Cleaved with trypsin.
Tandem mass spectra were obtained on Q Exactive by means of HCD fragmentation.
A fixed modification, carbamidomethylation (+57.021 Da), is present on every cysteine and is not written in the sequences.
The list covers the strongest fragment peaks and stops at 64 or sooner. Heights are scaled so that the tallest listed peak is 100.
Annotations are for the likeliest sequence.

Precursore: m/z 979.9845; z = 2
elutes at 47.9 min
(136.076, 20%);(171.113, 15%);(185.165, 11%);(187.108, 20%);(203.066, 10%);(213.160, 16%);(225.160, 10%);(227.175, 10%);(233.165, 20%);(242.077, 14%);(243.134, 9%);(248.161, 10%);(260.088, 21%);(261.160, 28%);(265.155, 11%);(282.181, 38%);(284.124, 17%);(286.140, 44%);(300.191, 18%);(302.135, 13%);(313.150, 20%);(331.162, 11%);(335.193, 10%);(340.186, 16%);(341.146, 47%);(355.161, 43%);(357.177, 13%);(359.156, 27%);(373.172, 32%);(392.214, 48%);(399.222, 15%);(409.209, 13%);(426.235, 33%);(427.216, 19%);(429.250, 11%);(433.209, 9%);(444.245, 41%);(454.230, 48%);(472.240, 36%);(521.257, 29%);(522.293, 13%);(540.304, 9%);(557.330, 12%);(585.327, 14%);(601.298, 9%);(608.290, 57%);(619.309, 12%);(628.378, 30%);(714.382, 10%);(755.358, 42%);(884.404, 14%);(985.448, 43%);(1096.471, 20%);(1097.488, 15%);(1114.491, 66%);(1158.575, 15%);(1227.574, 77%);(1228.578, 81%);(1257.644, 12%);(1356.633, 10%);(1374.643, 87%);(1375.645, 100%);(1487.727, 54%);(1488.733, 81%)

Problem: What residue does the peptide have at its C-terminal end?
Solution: Lysine (K).

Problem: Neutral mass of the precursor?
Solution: Take the m/z, subtract 1.00728, multiply what remains by 2, and you get 1957.954 Da.

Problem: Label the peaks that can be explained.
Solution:
| m/z | ion |
|---|---|
| 248.161 | y2 |
| 335.193 | y3 |
| 392.214 | y4 |
| 521.257 | y5 |
| 608.290 | y6 |
| 755.358 | y7 |
| 884.404 | y8 |
| 985.448 | y9 |
| 1114.491 | y10 |
| 1227.574 | y11 |
| 1374.643 | y12 |
| 1487.727 | y13 |
| 171.113 | b2 |
| 286.140 | b3 |
| 373.172 | b4 |
| 472.240 | b5 |
| 585.327 | b6 |
| 1096.471 | y10-H2O |
| 1356.633 | y12-H2O |
| 355.161 | b4-H2O |
| 454.230 | b5-H2O |
| 714.382 | b7-H2O |
| 444.245 | a5 |
| 557.330 | a6 |
| 185.165 | internal VL-CO |
| 187.108 | internal SV |
| 203.066 | internal DS |
| 213.160 | internal VL |
| 233.165 | internal LF-CO |
| 242.077 | internal GDS-H2O |
| 243.134 | internal IE |
| 260.088 | internal GDS |
| 261.160 | internal LF |
| 282.181 | internal SVL-H2O |
| 284.124 | internal DSV-H2O |
| 300.191 | internal SVL |
| 302.135 | internal DSV |
| 359.156 | internal GDSV |
| 1228.578 | y11 M+1 |
| 1375.645 | y12 M+1 |
| 1488.733 | y13 M+1 |

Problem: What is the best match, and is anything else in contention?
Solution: LGDSVLFIETEFSEGSTK
Match probability: 99%

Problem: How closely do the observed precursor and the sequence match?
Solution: The theoretical value, m/z 979.9833, yields a relative error of +1.2 ppm.

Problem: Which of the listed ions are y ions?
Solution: y2, y3, y4, y5, y6, y7, y8, y9, y10, y11, y12 and y13.

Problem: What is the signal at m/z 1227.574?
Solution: mz=1227.574; ion=y11; description=the last 11 residues (IETEFSEGSTK), charge 1+